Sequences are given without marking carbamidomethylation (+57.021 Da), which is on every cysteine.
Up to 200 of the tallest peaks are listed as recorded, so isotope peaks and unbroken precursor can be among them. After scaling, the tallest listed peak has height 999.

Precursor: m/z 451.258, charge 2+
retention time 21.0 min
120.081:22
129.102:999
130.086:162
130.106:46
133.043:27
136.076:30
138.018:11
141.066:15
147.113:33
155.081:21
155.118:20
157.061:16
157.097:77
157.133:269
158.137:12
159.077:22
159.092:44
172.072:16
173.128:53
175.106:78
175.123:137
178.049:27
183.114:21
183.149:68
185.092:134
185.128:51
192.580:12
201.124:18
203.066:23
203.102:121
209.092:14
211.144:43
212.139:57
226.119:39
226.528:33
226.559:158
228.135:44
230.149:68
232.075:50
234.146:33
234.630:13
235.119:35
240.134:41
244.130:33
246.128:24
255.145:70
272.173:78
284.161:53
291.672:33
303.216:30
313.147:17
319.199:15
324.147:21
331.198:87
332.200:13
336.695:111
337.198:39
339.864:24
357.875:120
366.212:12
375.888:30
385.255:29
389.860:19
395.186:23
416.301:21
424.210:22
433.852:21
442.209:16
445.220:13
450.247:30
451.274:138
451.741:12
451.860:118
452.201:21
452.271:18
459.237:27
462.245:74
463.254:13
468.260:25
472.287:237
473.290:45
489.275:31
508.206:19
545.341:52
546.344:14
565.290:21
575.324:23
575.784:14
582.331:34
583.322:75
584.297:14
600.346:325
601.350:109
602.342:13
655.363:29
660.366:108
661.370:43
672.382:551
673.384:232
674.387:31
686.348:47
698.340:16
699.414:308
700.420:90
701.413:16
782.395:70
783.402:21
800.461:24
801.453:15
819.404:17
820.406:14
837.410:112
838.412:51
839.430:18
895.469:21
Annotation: a2 175.106, b2-H2O 185.092, b2 203.102, y4-NH3++ 228.135, y2-NH3 255.145, y2 272.173, b3-H2O 284.161, y5-H2O++ 291.672, y3 385.255, y4 472.287, y4 M+1 473.290, y5-H2O 582.331, y5-NH3 583.322, y5 600.346, y5 M+1 601.350, y6 699.414, y6 M+1 700.420, y7 800.461
Candidates:
  TTVQSLPR: confident
Modifications: none
Cleavages seen: 6 of 7
Protein: Uncharacterized protein (FOMPIDRAFT_1022658, S8ECR4)
Order not fixed by the main ion series: P7-R8

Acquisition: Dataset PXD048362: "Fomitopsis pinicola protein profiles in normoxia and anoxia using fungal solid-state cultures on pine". The sample analysed here came from Fomitopsis pinicola. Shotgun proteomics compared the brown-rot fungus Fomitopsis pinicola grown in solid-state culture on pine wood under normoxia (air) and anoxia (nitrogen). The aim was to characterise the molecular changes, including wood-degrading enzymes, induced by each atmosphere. Digestion protease: trypsin. The measurements were made on Orbitrap Exploris 480.